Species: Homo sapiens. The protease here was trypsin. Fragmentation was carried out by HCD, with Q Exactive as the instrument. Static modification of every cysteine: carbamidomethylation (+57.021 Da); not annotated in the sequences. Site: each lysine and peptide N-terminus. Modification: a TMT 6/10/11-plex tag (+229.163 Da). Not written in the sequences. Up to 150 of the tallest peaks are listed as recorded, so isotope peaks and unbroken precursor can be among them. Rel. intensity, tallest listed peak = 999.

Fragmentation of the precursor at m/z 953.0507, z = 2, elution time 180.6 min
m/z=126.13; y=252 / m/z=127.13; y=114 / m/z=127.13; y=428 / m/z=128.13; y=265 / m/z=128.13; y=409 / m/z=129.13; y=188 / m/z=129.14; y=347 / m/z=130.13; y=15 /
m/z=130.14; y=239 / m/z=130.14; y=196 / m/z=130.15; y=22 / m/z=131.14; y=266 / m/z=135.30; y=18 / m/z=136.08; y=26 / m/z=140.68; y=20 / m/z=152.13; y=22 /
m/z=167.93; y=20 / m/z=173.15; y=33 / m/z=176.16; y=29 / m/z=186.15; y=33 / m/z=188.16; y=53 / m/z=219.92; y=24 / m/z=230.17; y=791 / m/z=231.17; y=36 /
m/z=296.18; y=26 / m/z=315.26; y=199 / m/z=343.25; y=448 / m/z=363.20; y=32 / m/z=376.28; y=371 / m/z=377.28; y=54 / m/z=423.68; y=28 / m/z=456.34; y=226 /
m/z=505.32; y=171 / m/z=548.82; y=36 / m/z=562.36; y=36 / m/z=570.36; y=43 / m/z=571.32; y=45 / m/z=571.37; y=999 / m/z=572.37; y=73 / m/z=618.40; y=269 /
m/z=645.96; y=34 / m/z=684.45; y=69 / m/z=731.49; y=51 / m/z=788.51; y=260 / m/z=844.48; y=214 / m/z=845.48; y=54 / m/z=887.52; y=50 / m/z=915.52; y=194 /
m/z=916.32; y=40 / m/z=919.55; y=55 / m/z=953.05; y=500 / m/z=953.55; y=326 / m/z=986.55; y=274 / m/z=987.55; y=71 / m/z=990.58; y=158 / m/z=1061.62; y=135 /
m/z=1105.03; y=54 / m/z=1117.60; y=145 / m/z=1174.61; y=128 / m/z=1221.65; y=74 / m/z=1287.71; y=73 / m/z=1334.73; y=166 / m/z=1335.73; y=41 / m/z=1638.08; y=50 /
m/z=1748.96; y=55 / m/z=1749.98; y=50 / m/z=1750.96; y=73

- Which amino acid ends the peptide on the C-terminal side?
  The residue is lysine (K).

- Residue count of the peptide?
  Length: 13 residues.

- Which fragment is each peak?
  126.13 [reporter] | 127.13 [reporter] | 127.13 [reporter] | 128.13 [reporter] | 128.13 [reporter] | 129.13 [reporter] | 129.14 [reporter] | 130.13 [reporter] | 130.14 [reporter] | 130.14 [reporter] | 130.15 [reporter] | 131.14 [reporter] | 230.17 [tag ion] | 231.17 [tag ion isotope] | 315.26 [a1+] | 343.25 [b1+] | 376.28 [y1+] | 377.28 [y1+ isotope] | 456.34 [b2+] | 505.32 [y2+] | 571.37 [b3+] | 572.37 [b3+ isotope] | 618.40 [y3+] | 684.45 [b4+] | 731.49 [y4+] | 788.51 [y5+] | 844.48 [b5+] | 845.48 [b5+ isotope] | 887.52 [a6+] | 915.52 [b6+] | 919.55 [y6+] | 953.05 [p++] | 953.55 [p++ isotope] | 986.55 [b7+] | 987.55 [b7+ isotope] | 990.58 [y7+] | 1061.62 [y8+] | 1117.60 [b8+] | 1174.61 [b9+] | 1221.65 [y9+] | 1287.71 [b10+] | 1334.73 [y10+] | 1335.73 [y10+ isotope]

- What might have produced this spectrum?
  LLDICAAMGLLEK
Estimated probability: 0.99